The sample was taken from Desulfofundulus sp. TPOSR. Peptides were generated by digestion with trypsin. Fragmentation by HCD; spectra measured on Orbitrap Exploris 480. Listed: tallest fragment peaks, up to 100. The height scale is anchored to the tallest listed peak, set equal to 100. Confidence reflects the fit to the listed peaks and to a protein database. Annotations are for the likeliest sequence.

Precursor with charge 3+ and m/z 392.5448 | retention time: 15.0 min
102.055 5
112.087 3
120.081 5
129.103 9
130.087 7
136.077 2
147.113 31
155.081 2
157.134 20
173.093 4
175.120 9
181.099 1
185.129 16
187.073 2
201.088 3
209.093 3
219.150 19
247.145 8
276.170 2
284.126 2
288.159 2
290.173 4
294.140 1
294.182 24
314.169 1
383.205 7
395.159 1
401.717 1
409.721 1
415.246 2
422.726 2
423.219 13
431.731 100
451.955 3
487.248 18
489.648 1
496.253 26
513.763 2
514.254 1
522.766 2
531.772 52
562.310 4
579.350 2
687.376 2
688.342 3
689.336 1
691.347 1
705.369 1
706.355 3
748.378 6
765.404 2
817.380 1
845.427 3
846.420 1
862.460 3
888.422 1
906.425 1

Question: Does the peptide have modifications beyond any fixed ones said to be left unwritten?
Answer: None to report.

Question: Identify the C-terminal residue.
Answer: R, arginine.

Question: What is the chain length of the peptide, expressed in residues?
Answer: Residues: 10.

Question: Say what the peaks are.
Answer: {"immonium E": 102.055, "immonium R-NH3": 112.087, "immonium F": 120.081, "int. PG": 155.081, "a2": 157.134, "int. AE-CO": 173.093, "y1": 175.120, "b2": 185.129, "int. GE": 187.073, "int. AE": 201.088, "int. EPG": 284.126, "y7^3": 288.159, "y4^2": 290.173, "b3": 314.169, "y6^2": 383.205, "y3-NH3": 415.246, "y7-H2O^2": 422.726, "y7-NH3^2": 423.219, "y7^2": 431.731, "y8-H2O^2": 487.248, "y8^2": 496.253, "y9-H2O^2": 522.766, "y9^2": 531.772, "y4-NH3": 562.310, "int. PGEFTR": 688.342, "y6-NH3": 748.378, "y6": 765.404, "y7-NH3": 845.427, "y7": 862.460}

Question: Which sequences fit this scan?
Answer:
1) LAEPGEFTRR 0.99